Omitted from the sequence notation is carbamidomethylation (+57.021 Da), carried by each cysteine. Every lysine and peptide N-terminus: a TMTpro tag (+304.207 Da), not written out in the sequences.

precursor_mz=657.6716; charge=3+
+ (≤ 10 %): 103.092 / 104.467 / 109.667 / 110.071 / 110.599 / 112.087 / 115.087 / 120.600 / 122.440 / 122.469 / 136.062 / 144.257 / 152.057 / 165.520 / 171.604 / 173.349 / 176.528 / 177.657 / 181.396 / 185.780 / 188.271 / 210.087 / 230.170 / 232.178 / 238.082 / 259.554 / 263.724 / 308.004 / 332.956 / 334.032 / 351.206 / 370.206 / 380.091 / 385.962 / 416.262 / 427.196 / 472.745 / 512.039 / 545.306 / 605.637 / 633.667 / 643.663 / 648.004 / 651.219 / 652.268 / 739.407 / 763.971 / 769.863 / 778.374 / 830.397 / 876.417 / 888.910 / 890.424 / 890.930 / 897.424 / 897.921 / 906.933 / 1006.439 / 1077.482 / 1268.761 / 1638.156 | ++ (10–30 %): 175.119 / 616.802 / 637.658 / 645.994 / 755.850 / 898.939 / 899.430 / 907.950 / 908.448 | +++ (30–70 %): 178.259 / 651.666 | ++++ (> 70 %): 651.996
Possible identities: {"RYDSNSGGEREIQR": 0.99}
Modifications: only the fixed ones; Precursor error: +2.0 ppm; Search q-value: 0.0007; Precursor neutral mass: 1969.993 Da; Residues whose order the peaks leave open: Y2-D3, S4-S6, G7-E9, I12-Q13
Matched peaks:
y1+ 175.119
y3+ 416.262
y4+ 545.306
y5++ 351.206
y8++ 472.745
y11++ 616.802
y13++ 755.850
b3+ 739.407
b3++ 370.206
b11++ 778.374
b13++ 898.939
b11-NH3++ 769.863
b13-NH3++ 890.424
parent-H2O+++ 651.666
parent-NH3+++ 651.996
immonium R-NH3 112.087
b13-NH3++ iso1 890.930

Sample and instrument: The analysed material came from Mus musculus. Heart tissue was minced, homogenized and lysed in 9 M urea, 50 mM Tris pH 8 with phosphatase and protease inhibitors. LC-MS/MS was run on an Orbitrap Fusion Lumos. Sample details: material: heart. The digestion used trypsin. Fragmentation was carried out by HCD, with Orbitrap Fusion Lumos as the instrument.